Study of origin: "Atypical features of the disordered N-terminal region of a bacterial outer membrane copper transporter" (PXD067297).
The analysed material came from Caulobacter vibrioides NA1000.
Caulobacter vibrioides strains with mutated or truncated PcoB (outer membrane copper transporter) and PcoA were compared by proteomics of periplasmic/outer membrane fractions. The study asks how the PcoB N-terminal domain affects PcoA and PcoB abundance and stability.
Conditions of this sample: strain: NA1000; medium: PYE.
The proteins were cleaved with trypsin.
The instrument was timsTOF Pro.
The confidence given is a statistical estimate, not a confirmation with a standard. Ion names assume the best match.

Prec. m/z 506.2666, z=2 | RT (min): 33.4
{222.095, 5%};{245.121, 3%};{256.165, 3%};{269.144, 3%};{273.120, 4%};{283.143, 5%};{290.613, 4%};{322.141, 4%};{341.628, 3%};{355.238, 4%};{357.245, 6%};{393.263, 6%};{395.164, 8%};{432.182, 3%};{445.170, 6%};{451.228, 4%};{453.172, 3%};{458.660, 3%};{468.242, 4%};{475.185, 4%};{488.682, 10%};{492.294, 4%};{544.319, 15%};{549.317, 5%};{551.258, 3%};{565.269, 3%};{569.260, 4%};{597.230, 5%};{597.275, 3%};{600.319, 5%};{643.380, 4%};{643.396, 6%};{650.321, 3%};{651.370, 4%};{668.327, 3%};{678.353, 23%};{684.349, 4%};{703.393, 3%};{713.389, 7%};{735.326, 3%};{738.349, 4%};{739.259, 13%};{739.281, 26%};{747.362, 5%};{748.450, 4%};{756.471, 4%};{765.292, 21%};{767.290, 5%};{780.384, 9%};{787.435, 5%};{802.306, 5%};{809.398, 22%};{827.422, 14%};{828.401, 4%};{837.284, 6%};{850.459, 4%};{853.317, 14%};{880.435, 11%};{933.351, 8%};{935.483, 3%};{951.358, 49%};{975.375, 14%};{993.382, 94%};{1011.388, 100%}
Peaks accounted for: 492.29: b5, 549.32: b6, 678.35: b7, 809.40: b8, 827.42: y8, 880.44: b9
Possible identities:
* AIVHAGEMAL [85%]
Modifications: none
Chemical formula: C44H74N12O13S
Calculated mass: 1010.5219 Da
Mass error: -3.2 ppm
Backbone bonds with an ion: 6 of 9
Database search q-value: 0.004
Protein: Gluconate 2-dehydrogenase (CCNA_02230, A0A0H3C9W1)
Residues: 53-62
Termini: one end was not made by the enzyme
Residues the ladder does not order: A1-I2, V3-A5